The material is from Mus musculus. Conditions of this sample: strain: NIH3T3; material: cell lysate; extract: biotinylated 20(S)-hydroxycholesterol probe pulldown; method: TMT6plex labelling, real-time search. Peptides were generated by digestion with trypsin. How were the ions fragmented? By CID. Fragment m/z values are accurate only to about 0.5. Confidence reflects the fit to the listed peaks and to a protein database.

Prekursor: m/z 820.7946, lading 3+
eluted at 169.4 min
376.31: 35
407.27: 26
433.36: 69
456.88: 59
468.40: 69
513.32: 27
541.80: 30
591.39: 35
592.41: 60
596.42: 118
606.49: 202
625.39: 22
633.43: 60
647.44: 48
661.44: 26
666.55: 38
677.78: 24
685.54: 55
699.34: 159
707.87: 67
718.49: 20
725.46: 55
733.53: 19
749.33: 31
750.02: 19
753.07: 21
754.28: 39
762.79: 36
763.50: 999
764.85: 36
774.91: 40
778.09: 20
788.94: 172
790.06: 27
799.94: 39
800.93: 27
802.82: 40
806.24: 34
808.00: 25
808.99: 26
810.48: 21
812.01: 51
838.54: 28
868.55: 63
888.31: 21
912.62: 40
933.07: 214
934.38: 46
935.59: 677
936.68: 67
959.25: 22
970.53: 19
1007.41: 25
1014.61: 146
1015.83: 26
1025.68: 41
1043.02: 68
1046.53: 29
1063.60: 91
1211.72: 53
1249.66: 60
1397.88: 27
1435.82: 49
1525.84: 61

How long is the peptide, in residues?
17 residues long.

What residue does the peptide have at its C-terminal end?
Lysine, symbol K.

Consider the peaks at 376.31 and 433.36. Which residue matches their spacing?
The residue matching the gap of 57.05 is glycine (G), residue mass 57.02.

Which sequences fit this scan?
[TMT6plex]-SLHVFVLGEWQPLEYGK[TMT6plex]
Estimated confidence: 99%

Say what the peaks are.
y1 (376.31), y2 (433.36), y3 (596.42), y4 (725.46), y5 (838.54), y6 (935.59), y6++ (468.40), y7 (1063.60), y8 (1249.66), y8++ (625.39), y10 (1435.82), y10++ (718.49), y11++ (774.91), b4 (666.55), b5++ (407.27), b6 (912.62), b6++ (456.88), b7 (1025.68), b7++ (513.32), b8++ (541.80), b9 (1211.72), b9++ (606.49), b10 (1397.88), b10++ (699.34), b11 (1525.84), b11++ (763.50), b12++ (812.01), b13++ (868.55), b14++ (933.07), b15++ (1014.61), b16++ (1043.02), y6 iso1 (936.68)

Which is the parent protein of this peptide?
Acyl-CoA 6-desaturase (Fads2, Q9Z0R9), residues 235 to 251.

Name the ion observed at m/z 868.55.
m/z 868.55 corresponds to b13++, i.e. the first 13 residues (SLHVFVLGEWQPL), charge 2+.

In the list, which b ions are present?
b4, b5, b6, b7, b8, b9, b10, b11, b12, b13, b14, b15 and b16.

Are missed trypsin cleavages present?
Missed cleavages: none.